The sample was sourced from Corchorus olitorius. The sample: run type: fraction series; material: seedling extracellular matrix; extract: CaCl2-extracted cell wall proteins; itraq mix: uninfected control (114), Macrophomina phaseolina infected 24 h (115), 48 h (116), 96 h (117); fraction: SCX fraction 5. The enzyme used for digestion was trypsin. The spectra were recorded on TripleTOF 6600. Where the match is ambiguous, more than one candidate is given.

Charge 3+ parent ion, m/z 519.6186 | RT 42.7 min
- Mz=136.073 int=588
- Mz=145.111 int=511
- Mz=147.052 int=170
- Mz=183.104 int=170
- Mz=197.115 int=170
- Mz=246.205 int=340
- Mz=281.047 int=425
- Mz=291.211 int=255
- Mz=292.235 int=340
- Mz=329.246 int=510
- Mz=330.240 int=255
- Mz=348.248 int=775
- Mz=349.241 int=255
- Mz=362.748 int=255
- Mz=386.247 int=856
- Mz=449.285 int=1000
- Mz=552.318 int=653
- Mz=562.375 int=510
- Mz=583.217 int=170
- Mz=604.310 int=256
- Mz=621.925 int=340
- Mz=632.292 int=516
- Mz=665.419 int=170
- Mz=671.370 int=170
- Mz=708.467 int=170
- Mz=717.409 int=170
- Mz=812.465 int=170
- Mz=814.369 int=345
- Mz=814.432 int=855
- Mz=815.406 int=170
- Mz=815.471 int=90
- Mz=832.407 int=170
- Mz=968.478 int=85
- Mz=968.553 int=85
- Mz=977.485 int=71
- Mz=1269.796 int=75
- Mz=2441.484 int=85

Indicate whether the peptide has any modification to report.
Yep: an iTRAQ 4-plex tag on the N-terminus, methylthio (MMTS) blocking on C5 and an iTRAQ 4-plex tag on K12.

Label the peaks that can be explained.
y3 449.285, b3 386.247, b7-H2O 814.432, y2 348.248, immonium Y 136.073, b5 632.292, whole tag 145.111, y4 562.375, a5 604.310, y1 291.211, y11^2 671.370, y6 812.465, b7 832.407, b8-H2O 977.485

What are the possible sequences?
(itraq4)-ALGPC(mmts)ISYLTGK(itraq4)
Confidence in the match: confident, 99%